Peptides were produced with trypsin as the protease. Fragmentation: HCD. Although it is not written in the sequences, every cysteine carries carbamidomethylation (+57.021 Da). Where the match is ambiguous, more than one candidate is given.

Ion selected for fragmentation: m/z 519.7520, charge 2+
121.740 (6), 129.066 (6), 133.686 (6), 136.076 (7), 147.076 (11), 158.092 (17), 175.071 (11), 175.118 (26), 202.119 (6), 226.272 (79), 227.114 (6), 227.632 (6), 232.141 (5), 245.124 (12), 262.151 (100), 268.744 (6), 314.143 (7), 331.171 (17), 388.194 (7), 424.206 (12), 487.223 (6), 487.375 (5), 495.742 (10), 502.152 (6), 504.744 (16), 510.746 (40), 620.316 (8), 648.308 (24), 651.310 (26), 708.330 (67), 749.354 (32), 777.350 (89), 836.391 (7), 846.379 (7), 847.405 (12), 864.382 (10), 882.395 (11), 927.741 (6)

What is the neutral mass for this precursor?
1037.489 Da, found by subtracting 1.00728 from the m/z and multiplying the difference by 2.

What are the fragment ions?
136.076 is imm(Y); 147.076 is a2; 158.092 is y1-NH3; 175.071 is b2; 175.118 is y1; 245.124 is y2-NH3; 262.151 is y2; 314.143 is b3-NH3; 331.171 is b3; 388.194 is b4; 424.206 is y7-NH3^2+; 510.746 is precursor-H2O^2+; 620.316 is a6; 648.308 is b6; 651.310 is y5; 708.330 is y6; 749.354 is a7; 777.350 is b7; 836.391 is a8; 846.379 is b8-H2O; 847.405 is y7-NH3; 864.382 is b8

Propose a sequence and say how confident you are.
SSRGPYESR
Certainty: secure
Other possibilities: n/a

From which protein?
Hornerin (HRNR, Q86YZ3, Homo sapiens), residues 1269 to 1277.

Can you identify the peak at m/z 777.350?
The peak at m/z 777.350 is b7: the first 7 residues (SSRGPYE), charge 1+.

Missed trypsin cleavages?
1 (after R3).